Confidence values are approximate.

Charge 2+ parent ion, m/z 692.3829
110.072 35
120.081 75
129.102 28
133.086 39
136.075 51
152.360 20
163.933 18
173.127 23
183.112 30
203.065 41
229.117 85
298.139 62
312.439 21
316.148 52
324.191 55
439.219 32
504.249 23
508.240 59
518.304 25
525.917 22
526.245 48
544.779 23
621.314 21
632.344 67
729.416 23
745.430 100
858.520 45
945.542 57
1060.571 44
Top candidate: [Gln->pyro-Glu]-QVLDSLLNSQRK [firm]
PTMs: cyclisation to pyroglutamate on the N-terminus; Error: -0.4 ppm; Explained intensity: 69%; Protein match: Kinase D-interacting substrate of 220 kDa (KIDINS220, Q9ULH0); Stretches of unproven order: Q1-L3, S9-K12
Annotated peaks: y4 = 518.30, y5 = 632.34, y6 = 745.43, y7 = 858.52, y8 = 945.54, y9 = 1060.57, b3 = 324.19, b4 = 439.22, b5 = 526.25, y1-H2O = 129.10, b5-H2O = 508.24, b6-H2O = 621.31, a2 = 183.11, internal DS = 203.07, internal LD = 229.12, internal LDS-H2O = 298.14, internal LDS = 316.15

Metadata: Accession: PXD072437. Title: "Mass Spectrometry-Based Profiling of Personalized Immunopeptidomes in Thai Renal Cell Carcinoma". Organism of origin: Homo sapiens. Sample details: material: kidney tumour tissue; clinical group: renal cell carcinoma; extract: HLA class I immunopeptides (W6/32 immunoprecipitation); fraction: 6. Prep note: protease digestion skipped. The experiment used Q Exactive HF as its mass spectrometer.